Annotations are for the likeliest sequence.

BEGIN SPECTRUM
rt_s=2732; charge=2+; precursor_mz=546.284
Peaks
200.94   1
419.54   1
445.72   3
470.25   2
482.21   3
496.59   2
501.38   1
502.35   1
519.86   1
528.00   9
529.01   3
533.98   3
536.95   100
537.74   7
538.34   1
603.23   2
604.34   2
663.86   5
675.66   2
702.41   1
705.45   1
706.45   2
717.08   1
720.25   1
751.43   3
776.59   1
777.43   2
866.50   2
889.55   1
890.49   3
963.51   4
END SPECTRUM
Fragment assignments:
- y6, 751.43
- y7 +D, 866.50
- y8 +P, 963.51
- y8++, 482.21
- precursor-H2O++, 536.95
Assignment: KPDFGQFPR (highly likely)
Chemical formula: C51H74N14O13
Calculated monoisotopic mass: 1090.5560 Da
Explained intensity: 65%
Bonds covered: 3 of 8
Protein match: 1,4-dihydroxy-2-naphthoyl-CoA synthase (menB, P23966)
Location: 261-269
Taxon: Bacillus subtilis
Neutral mass: 1090.553 Da

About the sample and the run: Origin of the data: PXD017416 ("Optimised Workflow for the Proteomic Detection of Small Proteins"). This one is from Bacillus subtilis subsp. subtilis str. 168. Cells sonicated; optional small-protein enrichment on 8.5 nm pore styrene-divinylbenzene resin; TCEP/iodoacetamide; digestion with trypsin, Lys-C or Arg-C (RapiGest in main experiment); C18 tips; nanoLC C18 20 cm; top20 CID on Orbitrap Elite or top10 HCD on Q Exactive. Sample conditions: strain: 168 trp+; material: cells; extract: trypsin digest; method: LTQ Orbitrap Elite, CID. Peptides were generated by digestion with trypsin. Which fragmentation method? CID. Fragment tolerance: 0.5 m/z.